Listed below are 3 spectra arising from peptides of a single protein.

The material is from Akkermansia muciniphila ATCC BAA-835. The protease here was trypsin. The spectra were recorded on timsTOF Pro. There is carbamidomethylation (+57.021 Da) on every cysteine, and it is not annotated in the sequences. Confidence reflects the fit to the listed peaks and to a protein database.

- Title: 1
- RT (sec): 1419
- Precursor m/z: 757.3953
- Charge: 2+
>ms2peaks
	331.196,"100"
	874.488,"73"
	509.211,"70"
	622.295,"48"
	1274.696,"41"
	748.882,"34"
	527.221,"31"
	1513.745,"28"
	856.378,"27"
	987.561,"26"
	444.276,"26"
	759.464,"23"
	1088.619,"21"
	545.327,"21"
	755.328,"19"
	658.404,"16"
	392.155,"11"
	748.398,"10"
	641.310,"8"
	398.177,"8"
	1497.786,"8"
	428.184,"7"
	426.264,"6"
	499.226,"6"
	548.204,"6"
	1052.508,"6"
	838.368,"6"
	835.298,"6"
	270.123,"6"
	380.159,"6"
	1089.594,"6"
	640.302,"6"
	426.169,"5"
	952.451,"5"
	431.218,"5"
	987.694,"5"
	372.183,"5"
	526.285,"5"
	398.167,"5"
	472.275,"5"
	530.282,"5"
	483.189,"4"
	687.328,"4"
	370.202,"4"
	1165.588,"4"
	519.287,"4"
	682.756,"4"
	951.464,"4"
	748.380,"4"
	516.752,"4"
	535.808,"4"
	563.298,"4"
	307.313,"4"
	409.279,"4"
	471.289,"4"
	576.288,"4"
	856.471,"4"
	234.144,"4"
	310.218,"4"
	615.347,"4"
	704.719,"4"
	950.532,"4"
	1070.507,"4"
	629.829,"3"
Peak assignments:
* 234.144 = y2
* 331.196 = y3
* 444.276 = y4
* 545.327 = y5
* 658.404 = y6
* 759.464 = y7
* 874.488 = y8
* 987.561 = y9
* 1088.619 = y10
* 1274.696 = y11
* 426.169 = b3
* 527.221 = b4
* 640.302 = b5
* 755.328 = b6
* 856.378 = b7
* 1070.507 = b9
* 426.264 = y4-H2O
* 856.471 = y8-H2O
* 535.808 = y10-H2O++
* 509.211 = b4-H2O
* 622.295 = b5-H2O
* 838.368 = b7-H2O
* 951.464 = b8-H2O
* 952.451 = b8-NH3
* 1052.508 = b9-H2O
* 1165.588 = b10-H2O
* 398.177 = a3
* 499.226 = a4
* 748.398 = precursor-H2O++
* 748.882 = precursor-NH3++
Call: (pyro)-QQWTLDTLTLPSK
ID confidence: 99%

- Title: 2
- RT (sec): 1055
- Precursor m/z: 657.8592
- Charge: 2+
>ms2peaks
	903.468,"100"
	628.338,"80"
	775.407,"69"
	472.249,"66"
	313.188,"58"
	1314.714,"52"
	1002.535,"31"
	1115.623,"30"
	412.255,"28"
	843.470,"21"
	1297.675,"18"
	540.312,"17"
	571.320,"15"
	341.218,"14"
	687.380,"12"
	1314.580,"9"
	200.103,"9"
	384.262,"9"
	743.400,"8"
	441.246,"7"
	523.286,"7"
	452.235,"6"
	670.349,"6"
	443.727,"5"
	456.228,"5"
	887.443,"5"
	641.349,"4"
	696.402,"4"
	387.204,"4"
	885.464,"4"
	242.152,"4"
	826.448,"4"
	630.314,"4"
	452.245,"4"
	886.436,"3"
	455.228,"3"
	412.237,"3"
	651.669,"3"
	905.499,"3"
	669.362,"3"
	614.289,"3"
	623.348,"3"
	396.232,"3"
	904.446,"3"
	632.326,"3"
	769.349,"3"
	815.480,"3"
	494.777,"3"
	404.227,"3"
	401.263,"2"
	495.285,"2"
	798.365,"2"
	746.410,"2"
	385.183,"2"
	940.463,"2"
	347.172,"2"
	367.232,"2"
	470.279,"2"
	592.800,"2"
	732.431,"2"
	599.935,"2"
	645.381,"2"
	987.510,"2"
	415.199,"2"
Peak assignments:
* 472.249 = y4
* 571.320 = y5
* 628.338 = y6
* 775.407 = y7
* 903.468 = y8
* 452.235 = y8++
* 1002.535 = y9
* 1115.623 = y10
* 200.103 = b2
* 313.188 = b3
* 412.255 = b4
* 540.312 = b5
* 687.380 = b6
* 843.470 = b8
* 455.228 = y4-NH3
* 885.464 = y8-H2O
* 886.436 = y8-NH3
* 443.727 = y8-NH3++
* 523.286 = b5-NH3
* 669.362 = b6-H2O
* 670.349 = b6-NH3
* 826.448 = b8-NH3
* 384.262 = a4
* 815.480 = a8
* 1314.714 = precursor
* 242.152 = int(QL)
* 341.218 = int(QLV)
Call: AQLVQFGVPAER
ID confidence: 99%

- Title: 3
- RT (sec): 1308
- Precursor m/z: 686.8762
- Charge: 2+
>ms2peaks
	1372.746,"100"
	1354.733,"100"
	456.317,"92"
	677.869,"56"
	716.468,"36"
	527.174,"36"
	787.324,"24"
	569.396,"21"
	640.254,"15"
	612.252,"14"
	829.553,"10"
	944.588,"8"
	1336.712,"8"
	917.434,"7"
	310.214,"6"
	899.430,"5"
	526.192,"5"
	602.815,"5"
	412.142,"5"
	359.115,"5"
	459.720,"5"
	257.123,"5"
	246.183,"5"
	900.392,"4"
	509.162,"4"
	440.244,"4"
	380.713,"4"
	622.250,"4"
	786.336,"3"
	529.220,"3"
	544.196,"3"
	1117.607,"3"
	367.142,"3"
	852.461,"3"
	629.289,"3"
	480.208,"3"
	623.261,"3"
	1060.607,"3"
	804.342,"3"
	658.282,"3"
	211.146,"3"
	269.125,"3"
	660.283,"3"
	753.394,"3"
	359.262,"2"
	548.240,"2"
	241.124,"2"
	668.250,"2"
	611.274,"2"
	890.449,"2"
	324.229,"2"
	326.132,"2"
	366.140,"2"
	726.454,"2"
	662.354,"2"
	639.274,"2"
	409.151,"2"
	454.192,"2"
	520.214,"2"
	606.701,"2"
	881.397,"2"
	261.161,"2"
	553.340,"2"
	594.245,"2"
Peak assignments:
* 246.183 = y2
* 359.262 = y3
* 456.317 = y4
* 569.396 = y5
* 716.468 = y6
* 829.553 = y7
* 944.588 = y8
* 257.123 = b3
* 544.196 = b6
* 804.342 = b8
* 917.434 = b9
* 412.142 = b5-NH3
* 526.192 = b6-H2O
* 527.174 = b6-NH3
* 639.274 = b7-H2O
* 640.254 = b7-NH3
* 786.336 = b8-H2O
* 787.324 = b8-NH3
* 899.430 = b9-H2O
* 900.392 = b9-NH3
* 677.869 = precursor-H2O++
* 1372.746 = precursor
* 261.161 = int(IF)
* 324.229 = int(IPI)
* 359.115 = int(AGDD)
Call: QGAGDDIFIPIVK
ID confidence: 99%

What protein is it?
OmpA/MotB domain protein (Amuc_0682, B2UPY4).

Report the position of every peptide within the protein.
QQWTLDTLTLPSK (169-181), QGAGDDIFIPIVK (306-318), AQLVQFGVPAER (388-399).

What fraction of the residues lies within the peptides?
They cover 9% of the protein, 38 of its 439 residues.